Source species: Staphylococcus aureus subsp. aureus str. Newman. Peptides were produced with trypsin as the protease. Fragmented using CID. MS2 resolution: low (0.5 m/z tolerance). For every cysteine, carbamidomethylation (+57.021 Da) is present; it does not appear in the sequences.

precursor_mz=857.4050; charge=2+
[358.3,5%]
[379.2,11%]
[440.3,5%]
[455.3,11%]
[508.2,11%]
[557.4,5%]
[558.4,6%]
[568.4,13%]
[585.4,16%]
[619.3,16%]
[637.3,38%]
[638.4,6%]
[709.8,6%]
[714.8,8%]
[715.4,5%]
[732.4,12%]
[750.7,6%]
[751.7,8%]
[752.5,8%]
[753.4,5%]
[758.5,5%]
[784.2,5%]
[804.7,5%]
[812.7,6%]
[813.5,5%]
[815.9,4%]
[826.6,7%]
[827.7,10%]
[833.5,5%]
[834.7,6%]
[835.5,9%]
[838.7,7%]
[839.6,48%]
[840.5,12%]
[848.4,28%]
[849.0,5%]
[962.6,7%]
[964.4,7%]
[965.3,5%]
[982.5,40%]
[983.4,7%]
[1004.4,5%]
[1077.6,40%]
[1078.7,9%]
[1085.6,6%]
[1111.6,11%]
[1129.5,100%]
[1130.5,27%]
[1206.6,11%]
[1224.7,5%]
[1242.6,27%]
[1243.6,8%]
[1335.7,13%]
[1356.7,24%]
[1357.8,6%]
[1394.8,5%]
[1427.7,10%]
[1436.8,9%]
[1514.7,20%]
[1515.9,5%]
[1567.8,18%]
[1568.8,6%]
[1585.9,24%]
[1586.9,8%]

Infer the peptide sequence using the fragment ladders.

Converting the precursor at m/z 857.4050 (2+) to neutral mass gives 1712.795 Da.

y ladder, starting at 19.018 for water plus a proton, read from the C-terminus:
y? 379.2: +360.2 = residues left unassigned
y? 508.2: +129.0 = E
y? 637.3: +129.1 = E
y? 752.5: +115.2 = D
y? 982.5: +230.0 = possibly D + D, or E + T, or M + V
y? 1129.5: +147.0 = F
y? 1242.6: +113.1 = L/I
y? 1356.7: +114.1 = N
y? 1427.7: +71.0 = A
y? 1514.7: +87.0 = S
y? 1585.9: +71.2 = A
End of the y ladder to MH+: 127.9 = K/Q

Take a proton (1.007) as the start and read the b series from the N-terminus:
b? 358.3: +357.3 = residues left unassigned
b? 585.4: +227.1 = possibly A + R, or K/Q + V, or L/I + N
b? 732.4: +147.0 = F
b? 962.6: +230.2 = possibly D + D, or E + T, or M + V
b? 1077.6: +115.0 = D
b? 1206.6: +129.0 = E
b? 1335.7: +129.1 = E
b? 1436.8: +101.1 = T
b? 1567.8: +131.0 = M
Taking water and the last b ion from MH+ leaves 128.0 = K/Q

These steps get as far as (K/Q)ASANLF[230.2]DEETM(K/Q), leaving the gaps open. Leu and Ile weigh the same, so both are written L.

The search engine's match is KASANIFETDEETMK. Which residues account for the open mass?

230.2: ET, 230.090 by calculation
Peptide mass: 1712.793 Da (calculated).

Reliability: secure, 99%
Interpreted peaks:
| m/z | ion |
|---|---|
| 358.3 | b4 |
| 379.2 | y3 |
| 455.3 | b5-NH3 |
| 508.2 | y4 |
| 557.4 | a6 |
| 568.4 | b6-NH3 |
| 585.4 | b6 |
| 619.3 | y5-H2O |
| 637.3 | y5 |
| 638.4 | y5 M+1 |
| 715.4 | b7-NH3 |
| 732.4 | b7 |
| 752.5 | y6 |
| 833.5 | a8 |
| 835.5 | y7-H2O |
| 848.4 | precursor-H2O 2+ |
| 962.6 | b9 |
| 964.4 | y8-H2O |
| 965.3 | y8-H2O M+1 |
| 982.5 | y8 |
| 983.4 | y8 M+1 |
| 1077.6 | b10 |
| 1078.7 | b10 M+1 |
| 1111.6 | y9-H2O |
| 1129.5 | y9 |
| 1130.5 | y9 M+1 |
| 1206.6 | b11 |
| 1224.7 | y10-H2O |
| 1242.6 | y10 |
| 1243.6 | y10 M+1 |
| 1335.7 | b12 |
| 1356.7 | y11 |
| 1357.8 | y11 M+1 |
| 1427.7 | y12 |
| 1436.8 | b13 |
| 1514.7 | y13 |
| 1567.8 | b14 |
| 1585.9 | y14 |
| 1586.9 | y14 M+1 |